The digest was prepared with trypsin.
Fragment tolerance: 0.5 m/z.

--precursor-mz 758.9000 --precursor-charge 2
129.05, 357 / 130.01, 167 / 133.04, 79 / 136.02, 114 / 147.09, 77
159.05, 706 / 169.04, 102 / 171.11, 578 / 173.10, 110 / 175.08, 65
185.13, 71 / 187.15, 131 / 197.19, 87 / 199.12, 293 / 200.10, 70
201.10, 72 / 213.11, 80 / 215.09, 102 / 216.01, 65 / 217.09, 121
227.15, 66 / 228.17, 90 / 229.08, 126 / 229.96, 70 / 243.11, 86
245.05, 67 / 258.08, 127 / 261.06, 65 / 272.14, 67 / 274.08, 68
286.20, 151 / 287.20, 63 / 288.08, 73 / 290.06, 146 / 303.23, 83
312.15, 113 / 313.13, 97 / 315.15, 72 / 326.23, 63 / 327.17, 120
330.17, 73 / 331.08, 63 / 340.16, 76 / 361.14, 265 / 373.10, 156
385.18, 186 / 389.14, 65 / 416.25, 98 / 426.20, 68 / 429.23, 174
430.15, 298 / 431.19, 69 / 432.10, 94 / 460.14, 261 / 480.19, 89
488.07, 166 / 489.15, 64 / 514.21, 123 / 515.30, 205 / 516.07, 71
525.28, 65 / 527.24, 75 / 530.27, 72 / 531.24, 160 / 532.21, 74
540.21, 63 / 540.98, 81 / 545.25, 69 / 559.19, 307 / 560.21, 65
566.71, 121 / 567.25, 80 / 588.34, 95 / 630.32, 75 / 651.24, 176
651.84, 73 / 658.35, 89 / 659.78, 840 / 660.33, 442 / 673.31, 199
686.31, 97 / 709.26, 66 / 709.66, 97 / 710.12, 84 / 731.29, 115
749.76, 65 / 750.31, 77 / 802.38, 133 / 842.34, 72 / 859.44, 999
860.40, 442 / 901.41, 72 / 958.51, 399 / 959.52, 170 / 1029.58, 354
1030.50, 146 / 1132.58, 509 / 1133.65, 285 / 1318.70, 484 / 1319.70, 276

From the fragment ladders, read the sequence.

Precursor at m/z 758.9000 and 2+, hence neutral mass 1515.785 Da.

The y series goes from the C-terminus, and its starting value is water plus a proton (19.018):
y1 147.09: +128.07 = K/Q
y2 303.23: +156.14 = R
y3 416.25: +113.02 = L/I
y4 545.25: +129.00 = E
y5 673.31: +128.06 = K/Q
y6 802.38: +129.07 = E
y7 859.44: +57.06 = G
y8 958.51: +99.07 = V
y9 1029.58: +71.07 = A
y10 1132.58: +103.00 = C
y11 1318.70: +186.12 = W
The gap from the last y ion to the whole peptide (MH+) is 198.09, which corresponds to a gap (could be P + T, or V + V, in either order)

In the b series, reading runs from the N-terminus and begins at a proton (1.007):
b2 199.12: +198.11 = a gap (could be P + T, or V + V, in either order)
b3 385.18: +186.06 = W
b4 488.07: +102.89 = C
b5 559.19: +71.12 = A
b6 658.35: +99.16 = V

The steps fix [198.11 Da]WCAVGE(K/Q)ELR(K/Q), where a mass stands for residues that they leave open. Each L may be isoleucine.

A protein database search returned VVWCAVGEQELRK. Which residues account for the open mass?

VV weighs 198.137, for the gap of 198.11.
Calculated mass 1515.787 Da; observed 1515.785 Da.

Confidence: near certain, 99%
Matched peaks:
| m/z | ion |
|---|---|
| 147.09 | y1 |
| 303.23 | y2 |
| 416.25 | y3 |
| 545.25 | y4 |
| 673.31 | y5 |
| 802.38 | y6 |
| 859.44 | y7 |
| 430.15 | y7++ |
| 958.51 | y8 |
| 1029.58 | y9 |
| 515.30 | y9++ |
| 1132.58 | y10 |
| 566.71 | y10++ |
| 1318.70 | y11 |
| 659.78 | y11++ |
| 709.26 | y12++ |
| 199.12 | b2 |
| 385.18 | b3 |
| 488.07 | b4 |
| 559.19 | b5 |
| 658.35 | b6 |
| 129.05 | y1-H2O |
| 286.20 | y2-NH3 |
| 527.24 | y4-H2O |
| 842.34 | y7-NH3 |
| 171.11 | a2 |
| 460.14 | a4 |
| 531.24 | a5 |
| 630.32 | a6 |
| 159.05 | immonium W |
| 489.15 | b4 iso1 |
| 560.21 | b5 iso1 |
| 860.40 | y7 iso1 |
| 959.52 | y8 iso1 |
| 1030.50 | y9 iso1 |
| 1133.65 | y10 iso1 |
| 1319.70 | y11 iso1 |